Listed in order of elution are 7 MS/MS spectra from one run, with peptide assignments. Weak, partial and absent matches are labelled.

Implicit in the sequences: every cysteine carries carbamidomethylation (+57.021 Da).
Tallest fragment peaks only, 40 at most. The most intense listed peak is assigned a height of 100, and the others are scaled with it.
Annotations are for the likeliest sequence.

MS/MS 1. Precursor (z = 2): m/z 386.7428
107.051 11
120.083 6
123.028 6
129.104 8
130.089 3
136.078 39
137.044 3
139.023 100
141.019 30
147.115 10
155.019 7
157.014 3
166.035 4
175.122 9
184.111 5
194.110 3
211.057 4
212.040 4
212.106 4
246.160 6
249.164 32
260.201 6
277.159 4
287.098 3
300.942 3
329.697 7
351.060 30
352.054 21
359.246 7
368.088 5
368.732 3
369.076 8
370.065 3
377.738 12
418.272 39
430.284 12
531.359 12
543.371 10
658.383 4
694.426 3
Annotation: 175.122 (y1); 246.160 (y2); 359.246 (y3); 430.284 (y4); 543.371 (y5); 212.106 (b2-H2O); 377.738 (parent-H2O++)
Top candidate: QTLAIAR
Probability correct: 0.90
Chemical formula: C33H61N11O10
Error: +13.9 ppm
Source protein: 5-amino-6-ribitylamino-2,4(1H, 3H)-pyrimidinedione 5'-phosphate phosphatase (Promiscuous) (ribZC, A0A1D2KYN2)
Taxon: Brochothrix thermosphacta
Residues the ladder does not order: Q1-T2

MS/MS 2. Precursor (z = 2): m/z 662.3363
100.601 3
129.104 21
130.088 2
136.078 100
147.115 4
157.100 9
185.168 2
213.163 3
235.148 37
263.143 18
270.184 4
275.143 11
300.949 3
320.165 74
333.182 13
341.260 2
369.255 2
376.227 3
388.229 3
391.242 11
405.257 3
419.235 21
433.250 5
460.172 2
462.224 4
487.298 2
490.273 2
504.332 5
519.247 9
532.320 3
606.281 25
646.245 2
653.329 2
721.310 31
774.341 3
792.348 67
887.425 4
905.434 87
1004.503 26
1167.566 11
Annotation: 147.115 (y1); 333.182 (y3); 462.224 (y4); 519.247 (y5); 606.281 (y6); 721.310 (y7); 792.348 (y8); 905.434 (y9); 1004.503 (y10); 1167.566 (y11); 157.100 (b2); 320.165 (b3); 419.235 (b4); 532.320 (b5); 130.088 (y1-NH3); 774.341 (y8-H2O); 887.425 (y9-H2O); 129.104 (a2); 391.242 (a4); 653.329 (parent-H2O++); 185.168 (internal VL-CO); 213.163 (internal VL); 235.148 (internal VY-CO); 263.143 (internal VY); 376.227 (internal YVL); 136.078 (imm(Y))
Top candidate: GVYVLADSGEGEK
Probability correct: 0.99
Chemical formula: C57H90N14O22
Error: +17.1 ppm
Source protein: Enolase (eno, A0A1D2K5L8)
Taxon: Brochothrix thermosphacta
Residues the ladder does not order: G1-V2, G11-E12

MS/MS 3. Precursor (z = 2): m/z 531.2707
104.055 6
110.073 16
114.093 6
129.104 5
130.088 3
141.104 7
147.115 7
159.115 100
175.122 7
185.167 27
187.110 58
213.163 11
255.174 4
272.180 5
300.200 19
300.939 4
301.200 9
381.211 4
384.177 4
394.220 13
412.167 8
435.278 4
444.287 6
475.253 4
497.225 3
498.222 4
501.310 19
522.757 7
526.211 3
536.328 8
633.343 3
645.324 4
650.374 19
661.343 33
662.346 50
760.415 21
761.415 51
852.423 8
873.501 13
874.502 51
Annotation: 175.122 (y1); 435.278 (y3); 536.328 (y4); 650.374 (y5); 394.220 (y6++); 412.167 (b3); 526.211 (b4); 633.343 (y5-NH3); 384.177 (a3); 522.757 (parent-NH3++); 110.073 (imm(H))
Top candidate: [Gln->pyro-Glu]-QYHNTFLR
Probability correct: 0.90
Chemical formula: C49H68N14O13
Error: +16.8 ppm
Source protein: Small ribosomal subunit protein uS4 (rpsD, A0A1D2KMZ7)
Taxon: Brochothrix thermosphacta
Residues the ladder does not order: Q1-Y2, F6-L7
Further peaks fit a co-eluting peptide: SVIVCGPSLK (2+), giving 147.115 (y1); 187.110 (b2); 444.287 (y4); 501.310 (y5); 661.343 (y6); 760.415 (y7); 873.501 (y8)

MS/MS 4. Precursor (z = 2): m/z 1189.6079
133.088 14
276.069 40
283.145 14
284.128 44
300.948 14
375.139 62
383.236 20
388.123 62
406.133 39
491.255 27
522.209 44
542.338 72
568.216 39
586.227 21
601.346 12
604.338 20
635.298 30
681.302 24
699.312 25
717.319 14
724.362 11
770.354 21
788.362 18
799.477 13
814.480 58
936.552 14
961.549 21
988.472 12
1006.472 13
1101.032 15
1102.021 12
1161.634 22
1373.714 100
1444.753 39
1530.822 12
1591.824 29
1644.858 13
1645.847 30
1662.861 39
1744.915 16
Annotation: 542.338 (y5); 799.477 (y8); 1644.858 (y15); 276.069 (b2); 375.139 (b3); 522.209 (b4); 635.298 (b5); 283.145 (internal PNA)
Top candidate: DCVFLVDTYDTLHSGIPNAIK
Probability correct: 0.90
Chemical formula: C106H164N26O34S
Error: +16.3 ppm
Residues the ladder does not order: D1-C2, D7-H13, S14-I16, P17-K21

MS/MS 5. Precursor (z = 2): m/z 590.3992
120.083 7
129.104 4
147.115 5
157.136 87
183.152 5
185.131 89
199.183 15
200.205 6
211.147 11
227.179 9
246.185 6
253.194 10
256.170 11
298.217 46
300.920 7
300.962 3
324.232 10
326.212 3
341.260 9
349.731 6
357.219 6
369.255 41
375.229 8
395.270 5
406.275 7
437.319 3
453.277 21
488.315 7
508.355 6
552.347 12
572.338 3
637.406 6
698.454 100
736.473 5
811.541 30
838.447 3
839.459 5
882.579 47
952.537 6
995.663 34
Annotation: 147.115 (y1); 246.185 (y2); 375.229 (y3); 488.315 (y4); 698.454 (y6); 349.731 (y6++); 811.541 (y7); 406.275 (y7++); 882.579 (y8); 995.663 (y9); 185.131 (b2); 298.217 (b3); 369.255 (b4); 129.104 (y1-H2O); 357.219 (y3-H2O); 157.136 (a2); 341.260 (a4); 183.152 (internal LP-CO); 199.183 (internal II-CO); 211.147 (internal LP); 227.179 (internal II); 324.232 (internal LPL); 395.270 (internal IALP); 437.319 (internal LPLI); 453.277 (internal PLIE); 552.347 (internal PLIEV)
Top candidate: AIIALPLIEVK
Probability correct: 0.99
Chemical formula: C57H102N12O14
Error: +16.9 ppm
Source protein: Coenzyme A biosynthesis bifunctional protein CoaBC (coaBC, A0A2X0R907)
Taxon: Brochothrix thermosphacta
Residues the ladder does not order: A1-I2, P6-L7

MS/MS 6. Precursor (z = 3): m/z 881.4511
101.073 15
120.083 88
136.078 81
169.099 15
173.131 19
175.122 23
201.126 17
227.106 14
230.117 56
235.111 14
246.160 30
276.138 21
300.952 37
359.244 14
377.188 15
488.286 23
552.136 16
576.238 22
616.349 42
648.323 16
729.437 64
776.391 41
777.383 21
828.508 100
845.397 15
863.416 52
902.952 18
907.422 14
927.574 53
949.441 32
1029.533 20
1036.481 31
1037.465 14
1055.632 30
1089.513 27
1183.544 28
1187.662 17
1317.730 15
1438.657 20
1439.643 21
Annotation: 949.441 (y8); 1036.481 (y9); 1183.544 (y10); 201.126 (b2); 1029.533 (b10); 173.131 (a2); 101.073 (imm(Q)); 120.083 (imm(F)); 136.078 (imm(Y))
Top candidate: TVIGLAEVMDYPAVFSGEEDMIQK
Probability correct: 0.60

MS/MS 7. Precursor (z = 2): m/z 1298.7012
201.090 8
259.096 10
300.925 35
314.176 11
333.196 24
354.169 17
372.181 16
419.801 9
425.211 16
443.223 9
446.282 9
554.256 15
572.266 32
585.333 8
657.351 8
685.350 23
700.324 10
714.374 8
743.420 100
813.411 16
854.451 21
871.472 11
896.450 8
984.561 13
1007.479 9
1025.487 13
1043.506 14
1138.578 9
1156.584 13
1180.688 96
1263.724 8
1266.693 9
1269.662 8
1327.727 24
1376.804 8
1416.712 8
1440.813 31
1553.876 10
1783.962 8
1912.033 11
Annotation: 333.196 (y2); 446.282 (y3); 743.420 (y6); 871.472 (y7); 984.561 (y8); 1180.688 (y10); 1327.727 (y11); 1440.813 (y12); 1912.033 (y17); 259.096 (b2); 372.181 (b3); 443.223 (b4); 572.266 (b5); 685.350 (b6); 813.411 (b8); 1043.506 (b10); 1156.584 (b11); 1269.662 (b12); 1416.712 (b13); 854.451 (y7-NH3); 1263.724 (y11-CH4SO); 1376.804 (y12-CH4SO); 354.169 (b3-H2O); 425.211 (b4-H2O); 554.256 (b5-H2O); 896.450 (b9-H2O); 1025.487 (b10-H2O); 1138.578 (b11-H2O); 657.351 (a6); 1266.693 (parent-CH4SO++); 201.090 (internal AE); 314.176 (internal ELA)
Top candidate: EELAEIGATEILM[Oxidation]PVLQPAEIWK
Probability correct: 0.99
Chemical formula: C118H190N26O37S
Error: +14.3 ppm
Source protein: Proline--tRNA ligase (proS, A0A2X0R1A9)
Taxon: Brochothrix thermosphacta
Residues the ladder does not order: G7-A8, T9-E10, P14-V15, P18-E20, W22-K23

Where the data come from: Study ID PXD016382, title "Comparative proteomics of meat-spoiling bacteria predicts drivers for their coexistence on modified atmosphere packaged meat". The sample: material: bacterial cells; medium: meat simulation medium; time: exponential growth phase. enzyme=trypsin. The spectra come from Q Exactive HF-X, and fragmentation was by HCD.